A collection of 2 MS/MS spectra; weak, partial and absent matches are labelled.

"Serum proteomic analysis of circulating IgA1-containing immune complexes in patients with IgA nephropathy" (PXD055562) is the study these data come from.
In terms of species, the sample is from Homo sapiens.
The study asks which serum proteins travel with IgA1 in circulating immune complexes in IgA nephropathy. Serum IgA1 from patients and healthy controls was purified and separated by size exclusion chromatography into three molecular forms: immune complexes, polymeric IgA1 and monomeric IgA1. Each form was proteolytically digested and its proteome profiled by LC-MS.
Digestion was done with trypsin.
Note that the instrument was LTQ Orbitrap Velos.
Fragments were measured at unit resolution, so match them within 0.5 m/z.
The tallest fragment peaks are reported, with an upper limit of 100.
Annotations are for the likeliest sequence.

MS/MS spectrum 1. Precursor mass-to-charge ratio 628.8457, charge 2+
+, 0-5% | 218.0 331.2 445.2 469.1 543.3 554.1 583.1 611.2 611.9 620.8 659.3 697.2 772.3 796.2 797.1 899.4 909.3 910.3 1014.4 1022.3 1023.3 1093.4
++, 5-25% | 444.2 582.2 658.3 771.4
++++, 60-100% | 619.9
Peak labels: 331.2 y(3); 543.3 y(5); 658.3 y(6); 771.4 y(7); 469.1 b(4)-NH3; 582.2 b(5)-NH3; 697.2 b(6)-NH3; 909.3 b(8)-NH3; 619.9 prec-H2O++; 583.1 b(5)-NH3 M+1; 659.3 y(6) M+1; 772.3 y(7) M+1; 910.3 b(8)-NH3 M+1
Proposed peptide: VQEEIDLVVGR
Estimated probability: 75%
Competing matches: other 25%

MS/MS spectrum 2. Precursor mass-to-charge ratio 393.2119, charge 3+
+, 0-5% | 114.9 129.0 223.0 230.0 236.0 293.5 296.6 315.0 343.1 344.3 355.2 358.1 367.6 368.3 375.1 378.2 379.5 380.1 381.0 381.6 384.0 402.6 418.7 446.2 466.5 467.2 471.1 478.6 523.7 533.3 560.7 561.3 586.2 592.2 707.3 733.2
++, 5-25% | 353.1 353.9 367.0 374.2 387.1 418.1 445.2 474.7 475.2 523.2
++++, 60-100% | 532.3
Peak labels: 343.1 y(4); 418.1 b(9)++
Proposed peptide: GIPGPVGEQGLPG
Estimated probability: 45%
Competing matches: other 55%